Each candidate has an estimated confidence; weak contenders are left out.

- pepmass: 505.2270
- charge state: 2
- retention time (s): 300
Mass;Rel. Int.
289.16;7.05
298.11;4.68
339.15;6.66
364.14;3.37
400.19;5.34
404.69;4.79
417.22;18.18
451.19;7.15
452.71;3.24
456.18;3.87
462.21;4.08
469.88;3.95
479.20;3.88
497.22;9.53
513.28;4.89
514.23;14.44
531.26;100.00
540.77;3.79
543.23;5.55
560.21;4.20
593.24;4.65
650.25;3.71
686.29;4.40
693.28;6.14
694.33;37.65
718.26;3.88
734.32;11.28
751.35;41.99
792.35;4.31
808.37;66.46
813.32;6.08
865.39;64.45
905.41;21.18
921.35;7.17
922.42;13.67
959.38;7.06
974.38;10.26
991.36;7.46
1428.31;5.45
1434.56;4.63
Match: SGGGGYNQNR 0.99
Modified residues: none | Theoretical neutral mass: 1008.4373 Da | Matched intensity: 73% | Bond coverage: 8 of 9 | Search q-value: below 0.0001 | Protein's organism: Mus musculus | Order not shown by the fragments: N9-R10
Peak labels:
- 289.16: y2
- 298.11: b5-H2O
- 339.15: y5-NH3^2+
- 400.19: y3-NH3
- 404.69: y7^2+
- 417.22: y3
- 514.23: y4-NH3
- 531.26: y4
- 593.24: b7
- 694.33: y5
- 734.32: y6-NH3
- 751.35: y6
- 808.37: y7
- 865.39: y8
- 922.42: y9

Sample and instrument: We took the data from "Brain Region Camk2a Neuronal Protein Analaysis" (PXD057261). The sample was taken from Mus musculus. Experimental condition: extract: BONCAT-labelled protein enrichment (DBCO beads). Proteolysis: trypsin. The instrument in this experiment was timsTOF Pro.